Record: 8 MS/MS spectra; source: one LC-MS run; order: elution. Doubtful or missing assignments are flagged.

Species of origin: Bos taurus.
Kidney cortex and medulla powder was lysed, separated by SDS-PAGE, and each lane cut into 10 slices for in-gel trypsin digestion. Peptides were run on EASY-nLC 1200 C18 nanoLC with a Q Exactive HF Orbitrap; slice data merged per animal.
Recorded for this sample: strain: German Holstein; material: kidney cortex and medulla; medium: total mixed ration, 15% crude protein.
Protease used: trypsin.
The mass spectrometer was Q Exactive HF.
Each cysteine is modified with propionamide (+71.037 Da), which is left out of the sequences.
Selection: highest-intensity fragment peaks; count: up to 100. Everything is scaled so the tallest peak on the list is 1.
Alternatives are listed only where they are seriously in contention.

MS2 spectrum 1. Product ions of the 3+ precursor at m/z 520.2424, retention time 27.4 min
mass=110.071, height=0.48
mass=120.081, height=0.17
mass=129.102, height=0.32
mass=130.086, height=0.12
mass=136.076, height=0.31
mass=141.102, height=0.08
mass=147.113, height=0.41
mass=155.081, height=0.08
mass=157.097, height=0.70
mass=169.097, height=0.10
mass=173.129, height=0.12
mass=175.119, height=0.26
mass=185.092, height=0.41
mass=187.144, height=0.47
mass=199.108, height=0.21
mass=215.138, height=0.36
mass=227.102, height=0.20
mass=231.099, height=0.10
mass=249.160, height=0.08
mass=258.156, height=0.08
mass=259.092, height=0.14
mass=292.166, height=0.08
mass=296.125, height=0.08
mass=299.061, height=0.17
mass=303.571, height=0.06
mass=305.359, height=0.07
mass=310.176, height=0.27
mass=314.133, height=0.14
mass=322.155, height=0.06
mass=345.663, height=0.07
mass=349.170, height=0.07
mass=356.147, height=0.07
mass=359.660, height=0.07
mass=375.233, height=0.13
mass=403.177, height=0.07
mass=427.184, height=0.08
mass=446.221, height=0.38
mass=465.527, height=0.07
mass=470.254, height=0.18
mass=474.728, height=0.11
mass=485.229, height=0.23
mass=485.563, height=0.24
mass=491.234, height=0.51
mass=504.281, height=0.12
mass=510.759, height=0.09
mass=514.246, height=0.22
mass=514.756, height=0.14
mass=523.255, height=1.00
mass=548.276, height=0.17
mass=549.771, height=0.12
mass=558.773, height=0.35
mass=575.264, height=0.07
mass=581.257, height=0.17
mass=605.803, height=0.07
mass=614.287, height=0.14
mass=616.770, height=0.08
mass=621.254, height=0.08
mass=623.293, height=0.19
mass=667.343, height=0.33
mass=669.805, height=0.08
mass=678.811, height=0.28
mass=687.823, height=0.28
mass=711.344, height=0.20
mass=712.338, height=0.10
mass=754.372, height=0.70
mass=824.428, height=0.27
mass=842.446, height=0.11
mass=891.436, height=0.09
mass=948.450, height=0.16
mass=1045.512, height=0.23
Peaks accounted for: 110.071 (immonium H); 136.076 (immonium Y); 141.102 (AP-CO internal); 155.081 (PG internal); 157.097 (a2); 169.097 (AP internal); 175.119 (y1); 185.092 (b2); 199.108 (PE-CO internal); 227.102 (PE internal); 231.099 (EE-CO internal); 259.092 (EE internal); 296.125 (b3-H2O); 314.133 (b3); 356.147 (PEE internal); 375.233 (y3); 403.177 (b8 2+); 427.184 (PEEA internal); 446.221 (y7 2+); 474.728 (y8 2+); 491.234 (y13 3+); 504.281 (y4); 514.246 (precursor-H2O 3+); 523.255 (y9 2+); 549.771 (y10-H2O 2+); 558.773 (y10 2+); 581.257 (PEEAPG internal); 614.287 (y11-H2O 2+); 623.293 (y11 2+); 667.343 (y5); 678.811 (y12-H2O 2+); 687.823 (y12 2+); 754.372 (y6); 891.436 (y7); 948.450 (y8); 1045.512 (y9)
Proposed peptide: SPEEAPGHSYESLR [0.99]

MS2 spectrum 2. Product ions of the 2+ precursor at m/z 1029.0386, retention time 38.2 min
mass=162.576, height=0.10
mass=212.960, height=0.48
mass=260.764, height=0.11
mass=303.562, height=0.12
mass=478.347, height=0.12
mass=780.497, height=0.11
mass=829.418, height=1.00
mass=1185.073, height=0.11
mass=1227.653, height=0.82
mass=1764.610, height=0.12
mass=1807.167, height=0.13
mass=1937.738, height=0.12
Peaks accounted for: nothing assigned
Proposed peptide: unknown

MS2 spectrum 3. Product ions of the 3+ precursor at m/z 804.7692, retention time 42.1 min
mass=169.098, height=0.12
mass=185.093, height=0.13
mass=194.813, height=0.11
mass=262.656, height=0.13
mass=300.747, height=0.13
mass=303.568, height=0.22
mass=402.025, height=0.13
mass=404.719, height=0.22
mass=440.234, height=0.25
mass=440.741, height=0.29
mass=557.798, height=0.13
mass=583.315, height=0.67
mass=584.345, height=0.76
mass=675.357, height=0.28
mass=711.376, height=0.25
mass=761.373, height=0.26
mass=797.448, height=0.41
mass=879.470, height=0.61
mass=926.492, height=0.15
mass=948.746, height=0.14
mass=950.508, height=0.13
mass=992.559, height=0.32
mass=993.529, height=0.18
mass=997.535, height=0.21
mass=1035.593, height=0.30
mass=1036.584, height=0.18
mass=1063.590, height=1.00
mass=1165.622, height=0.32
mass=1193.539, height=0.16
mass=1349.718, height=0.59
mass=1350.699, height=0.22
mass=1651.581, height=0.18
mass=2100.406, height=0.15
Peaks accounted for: 169.098 (AP internal); 185.093 (PS internal); 404.719 (b8 2+); 440.234 (b9 2+); 583.315 (y13 2+); 584.345 (y6); 675.357 (y15 2+); 711.376 (b7); 797.448 (y9); 879.470 (b9); 926.492 (y10); 992.559 (b10); 997.535 (y11); 1035.593 (a11); 1063.590 (b11); 1165.622 (y13); 1349.718 (y15)
Proposed peptide: TPRPTSAPAIAPSPAAEGGVP(+15.99)GAPVK [0.35]

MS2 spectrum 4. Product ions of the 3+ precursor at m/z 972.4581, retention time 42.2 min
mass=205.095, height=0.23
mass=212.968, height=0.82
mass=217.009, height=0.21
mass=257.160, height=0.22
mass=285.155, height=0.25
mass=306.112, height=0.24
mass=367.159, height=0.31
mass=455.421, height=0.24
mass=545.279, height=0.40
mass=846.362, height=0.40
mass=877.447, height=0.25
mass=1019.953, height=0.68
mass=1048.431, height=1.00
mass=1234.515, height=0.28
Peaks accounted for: 257.160 (a3); 285.155 (b3); 367.159 (PPGD internal); 545.279 (y7); 846.362 (y10); 877.447 (b9); 1019.953 (y23 2+); 1048.431 (y12); 1234.515 (y14)
Proposed peptide: GNLQPAPAQPPGDPAAQASVSN(+0.98)GEDAGGGAGR [0.60]

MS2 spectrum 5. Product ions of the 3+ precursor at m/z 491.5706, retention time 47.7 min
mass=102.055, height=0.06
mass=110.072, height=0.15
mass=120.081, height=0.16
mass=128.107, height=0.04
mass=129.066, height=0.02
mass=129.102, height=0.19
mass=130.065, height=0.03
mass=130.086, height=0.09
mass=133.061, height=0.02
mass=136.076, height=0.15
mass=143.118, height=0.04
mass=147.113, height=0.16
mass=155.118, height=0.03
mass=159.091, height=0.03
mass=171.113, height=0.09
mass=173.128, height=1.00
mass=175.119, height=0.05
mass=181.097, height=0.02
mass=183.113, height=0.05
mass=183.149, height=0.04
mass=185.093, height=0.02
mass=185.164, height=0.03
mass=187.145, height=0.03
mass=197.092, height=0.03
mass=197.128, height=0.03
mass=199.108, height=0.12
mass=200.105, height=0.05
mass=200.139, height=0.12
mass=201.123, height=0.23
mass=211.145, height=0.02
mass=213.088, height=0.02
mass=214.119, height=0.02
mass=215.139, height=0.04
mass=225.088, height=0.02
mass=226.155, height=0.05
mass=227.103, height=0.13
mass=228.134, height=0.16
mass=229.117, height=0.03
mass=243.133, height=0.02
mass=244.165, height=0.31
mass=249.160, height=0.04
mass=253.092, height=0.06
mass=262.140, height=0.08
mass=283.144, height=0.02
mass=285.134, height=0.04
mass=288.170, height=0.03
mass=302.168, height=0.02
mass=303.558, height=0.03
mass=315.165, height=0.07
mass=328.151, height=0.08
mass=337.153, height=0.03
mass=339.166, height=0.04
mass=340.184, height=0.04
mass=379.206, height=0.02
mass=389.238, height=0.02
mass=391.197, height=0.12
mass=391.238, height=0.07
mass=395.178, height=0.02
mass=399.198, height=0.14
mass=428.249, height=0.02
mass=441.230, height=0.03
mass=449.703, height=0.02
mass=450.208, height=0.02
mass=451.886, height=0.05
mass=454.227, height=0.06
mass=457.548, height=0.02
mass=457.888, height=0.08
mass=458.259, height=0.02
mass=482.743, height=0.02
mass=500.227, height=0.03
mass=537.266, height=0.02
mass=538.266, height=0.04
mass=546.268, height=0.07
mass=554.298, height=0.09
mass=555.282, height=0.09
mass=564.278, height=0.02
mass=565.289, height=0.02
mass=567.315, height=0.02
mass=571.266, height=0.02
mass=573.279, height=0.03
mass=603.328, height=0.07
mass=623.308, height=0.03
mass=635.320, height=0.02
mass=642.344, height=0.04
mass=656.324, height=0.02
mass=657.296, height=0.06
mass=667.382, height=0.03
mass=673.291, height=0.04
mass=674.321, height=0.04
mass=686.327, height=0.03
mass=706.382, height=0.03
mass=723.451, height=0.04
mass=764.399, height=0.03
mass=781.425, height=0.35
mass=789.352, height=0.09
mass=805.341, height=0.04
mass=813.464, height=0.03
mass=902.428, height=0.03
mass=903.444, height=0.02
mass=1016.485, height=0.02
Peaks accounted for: nothing assigned
Proposed peptide: unknown

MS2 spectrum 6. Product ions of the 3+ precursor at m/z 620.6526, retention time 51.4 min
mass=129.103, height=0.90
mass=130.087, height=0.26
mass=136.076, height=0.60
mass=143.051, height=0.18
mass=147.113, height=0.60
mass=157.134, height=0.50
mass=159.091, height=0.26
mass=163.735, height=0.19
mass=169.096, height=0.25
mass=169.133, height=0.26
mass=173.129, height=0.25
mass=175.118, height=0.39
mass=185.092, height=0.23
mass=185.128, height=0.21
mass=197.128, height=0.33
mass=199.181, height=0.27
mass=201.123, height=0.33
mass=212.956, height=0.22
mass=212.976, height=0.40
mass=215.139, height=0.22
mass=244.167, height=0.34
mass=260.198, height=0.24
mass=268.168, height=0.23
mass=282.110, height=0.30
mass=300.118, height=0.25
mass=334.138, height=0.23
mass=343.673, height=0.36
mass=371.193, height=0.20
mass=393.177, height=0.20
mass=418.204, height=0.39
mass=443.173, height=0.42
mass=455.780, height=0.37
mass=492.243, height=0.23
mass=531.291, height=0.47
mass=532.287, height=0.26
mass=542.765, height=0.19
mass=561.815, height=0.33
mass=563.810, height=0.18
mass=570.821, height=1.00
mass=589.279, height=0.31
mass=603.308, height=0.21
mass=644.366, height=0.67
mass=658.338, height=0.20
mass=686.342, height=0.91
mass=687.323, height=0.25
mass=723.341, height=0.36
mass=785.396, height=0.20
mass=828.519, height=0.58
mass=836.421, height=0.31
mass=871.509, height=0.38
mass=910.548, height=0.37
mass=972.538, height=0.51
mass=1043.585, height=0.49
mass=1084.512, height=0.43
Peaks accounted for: 129.103 (y1-H2O); 130.087 (y1-NH3); 136.076 (immonium Y); 147.113 (y1); 157.134 (a2); 185.128 (b2); 244.167 (y2); 268.168 (b3-H2O); 282.110 (PSD-H2O internal); 300.118 (PSD internal); 343.673 (y6 2+); 393.177 (TYQ internal); 492.243 (TYQV internal); 542.765 (y10 2+); 589.279 (y5); 686.342 (y6); 785.396 (y7); 1084.512 (y10)
Proposed peptide: AITYQVVPSDVPSEEPK picked at isotope +1 [0.90]

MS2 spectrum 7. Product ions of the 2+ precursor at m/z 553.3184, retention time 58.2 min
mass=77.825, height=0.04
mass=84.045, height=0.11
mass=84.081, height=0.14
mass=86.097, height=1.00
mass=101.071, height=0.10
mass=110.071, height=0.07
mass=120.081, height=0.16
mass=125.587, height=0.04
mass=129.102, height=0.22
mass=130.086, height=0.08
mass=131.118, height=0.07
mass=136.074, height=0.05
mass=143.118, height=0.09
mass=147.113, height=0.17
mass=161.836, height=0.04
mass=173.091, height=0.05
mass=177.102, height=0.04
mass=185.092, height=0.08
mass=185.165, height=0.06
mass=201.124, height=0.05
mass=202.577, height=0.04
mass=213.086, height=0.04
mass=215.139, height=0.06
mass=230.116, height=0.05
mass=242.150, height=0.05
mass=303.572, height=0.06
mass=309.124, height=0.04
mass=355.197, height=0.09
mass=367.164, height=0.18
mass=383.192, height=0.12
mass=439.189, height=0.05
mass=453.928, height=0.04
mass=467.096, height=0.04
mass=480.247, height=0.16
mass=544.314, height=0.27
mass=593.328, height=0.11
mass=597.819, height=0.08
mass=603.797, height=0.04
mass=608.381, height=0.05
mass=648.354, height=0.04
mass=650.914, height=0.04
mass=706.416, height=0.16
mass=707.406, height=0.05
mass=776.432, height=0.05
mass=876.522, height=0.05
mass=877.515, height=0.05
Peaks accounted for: 84.045 (immonium Q-NH3); 84.081 (immonium K-NH3); 86.097 (immonium L/I); 101.071 (a1); 129.102 (y1-H2O); 130.086 (y1-NH3); 147.113 (y1); 213.086 (b2-NH3); 230.116 (b2); 367.164 (y3); 383.192 (b4-NH3); 480.247 (y4); 544.314 (precursor-H2O 2+); 593.328 (y5); 608.381 (b6-H2O); 706.416 (y6); 876.522 (y8)
Proposed peptide: QTGLLLLGM(+31.99)K [0.85]

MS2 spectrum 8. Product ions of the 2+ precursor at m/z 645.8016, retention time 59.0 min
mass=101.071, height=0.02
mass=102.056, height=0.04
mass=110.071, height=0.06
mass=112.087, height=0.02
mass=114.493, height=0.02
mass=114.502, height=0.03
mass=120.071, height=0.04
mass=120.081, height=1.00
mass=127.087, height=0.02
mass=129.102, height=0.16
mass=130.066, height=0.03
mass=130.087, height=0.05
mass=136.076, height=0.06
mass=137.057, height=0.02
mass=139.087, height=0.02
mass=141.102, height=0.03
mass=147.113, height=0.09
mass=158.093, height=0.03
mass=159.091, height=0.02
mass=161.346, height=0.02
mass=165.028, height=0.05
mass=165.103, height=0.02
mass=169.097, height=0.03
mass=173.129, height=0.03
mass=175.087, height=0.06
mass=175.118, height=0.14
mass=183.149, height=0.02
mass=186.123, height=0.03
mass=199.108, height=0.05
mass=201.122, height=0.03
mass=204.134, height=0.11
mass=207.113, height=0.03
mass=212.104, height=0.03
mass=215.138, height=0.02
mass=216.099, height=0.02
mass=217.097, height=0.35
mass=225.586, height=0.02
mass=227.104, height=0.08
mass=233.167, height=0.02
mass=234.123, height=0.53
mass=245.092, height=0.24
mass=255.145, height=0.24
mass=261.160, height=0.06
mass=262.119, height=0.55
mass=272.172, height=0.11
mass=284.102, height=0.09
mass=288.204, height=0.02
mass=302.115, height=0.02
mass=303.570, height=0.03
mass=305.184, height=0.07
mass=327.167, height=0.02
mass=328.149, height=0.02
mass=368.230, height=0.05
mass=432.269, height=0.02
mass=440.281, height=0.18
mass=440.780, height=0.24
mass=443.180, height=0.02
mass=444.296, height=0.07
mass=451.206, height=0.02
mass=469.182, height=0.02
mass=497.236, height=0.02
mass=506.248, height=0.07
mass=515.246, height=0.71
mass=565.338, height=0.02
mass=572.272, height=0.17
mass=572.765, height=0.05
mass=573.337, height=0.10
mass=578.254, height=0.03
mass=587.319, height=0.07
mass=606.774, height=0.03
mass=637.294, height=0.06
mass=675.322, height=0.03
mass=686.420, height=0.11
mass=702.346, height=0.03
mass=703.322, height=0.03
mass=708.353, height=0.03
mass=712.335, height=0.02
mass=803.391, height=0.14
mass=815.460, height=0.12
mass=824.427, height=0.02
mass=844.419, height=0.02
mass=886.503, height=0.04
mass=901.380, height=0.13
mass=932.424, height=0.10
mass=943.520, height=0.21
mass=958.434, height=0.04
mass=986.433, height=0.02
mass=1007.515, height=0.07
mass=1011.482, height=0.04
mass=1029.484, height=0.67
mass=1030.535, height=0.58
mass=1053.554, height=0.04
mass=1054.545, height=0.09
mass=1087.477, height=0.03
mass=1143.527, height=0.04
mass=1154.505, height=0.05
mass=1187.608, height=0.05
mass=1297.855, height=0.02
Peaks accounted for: 102.056 (immonium E); 120.081 (immonium F); 129.102 (y1-H2O); 130.087 (y1-NH3); 147.113 (y1); 186.123 (y2-H2O); 199.108 (PE-CO internal); 204.134 (y2); 212.104 (NP internal); 215.138 (LT internal); 227.104 (PE internal); 233.167 (FL-CO internal); 234.123 (a2); 245.092 (b2-NH3); 261.160 (FL internal); 262.119 (b2); 305.184 (y3); 328.149 (PET internal); 506.248 (y9-H2O 2+); 515.246 (y9 2+); 565.338 (y5); 572.272 (y10 2+); 637.294 (precursor-NH3 2+); 702.346 (y6); 803.391 (y7); 932.424 (y8); 958.434 (a8); 986.433 (b8); 1011.482 (y9-H2O); 1029.484 (y9); 1087.477 (b9); 1143.527 (y10)
Proposed peptide: FNPETDFLTGK plus a sodium ion in place of a proton (+21.982 Da), site not determined [0.90]